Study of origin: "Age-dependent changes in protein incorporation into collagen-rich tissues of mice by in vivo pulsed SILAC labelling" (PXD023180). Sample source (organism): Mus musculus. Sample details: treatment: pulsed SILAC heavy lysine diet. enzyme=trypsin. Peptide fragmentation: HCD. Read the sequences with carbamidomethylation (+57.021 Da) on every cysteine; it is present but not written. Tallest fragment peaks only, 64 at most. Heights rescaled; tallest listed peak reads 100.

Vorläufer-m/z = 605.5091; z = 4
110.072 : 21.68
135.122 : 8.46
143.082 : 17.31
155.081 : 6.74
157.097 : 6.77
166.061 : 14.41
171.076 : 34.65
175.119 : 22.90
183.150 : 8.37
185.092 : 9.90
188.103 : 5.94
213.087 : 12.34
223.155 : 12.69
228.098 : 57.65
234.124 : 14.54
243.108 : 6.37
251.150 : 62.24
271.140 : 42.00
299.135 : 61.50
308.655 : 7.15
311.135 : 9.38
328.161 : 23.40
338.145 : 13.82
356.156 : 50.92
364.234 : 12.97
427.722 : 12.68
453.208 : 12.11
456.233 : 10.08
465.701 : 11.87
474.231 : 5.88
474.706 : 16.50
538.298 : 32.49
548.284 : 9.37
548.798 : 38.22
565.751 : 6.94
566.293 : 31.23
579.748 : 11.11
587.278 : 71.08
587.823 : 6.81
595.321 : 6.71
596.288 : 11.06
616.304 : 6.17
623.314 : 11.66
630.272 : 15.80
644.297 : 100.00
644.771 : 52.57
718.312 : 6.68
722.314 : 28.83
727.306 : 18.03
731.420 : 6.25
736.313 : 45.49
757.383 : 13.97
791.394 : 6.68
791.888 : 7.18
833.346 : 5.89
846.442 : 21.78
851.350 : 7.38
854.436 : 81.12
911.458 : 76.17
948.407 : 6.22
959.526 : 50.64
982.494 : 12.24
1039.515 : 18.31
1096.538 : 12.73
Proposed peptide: CDNCRRPGAAEPSPDGTTGHTY
Reliability: 60%
Precursor neutral mass: 2418.007 Da
Fragment annotation:
110.072 → immonium H
465.701 → y(9)-H2O(2+)
474.706 → y(9)(2+)
579.748 → b(10)(2+)
718.312 → y(7)-H2O
727.306 → b(13)-H2O(2+)
833.346 → y(8)-H2O
851.350 → y(8)
948.407 → y(9)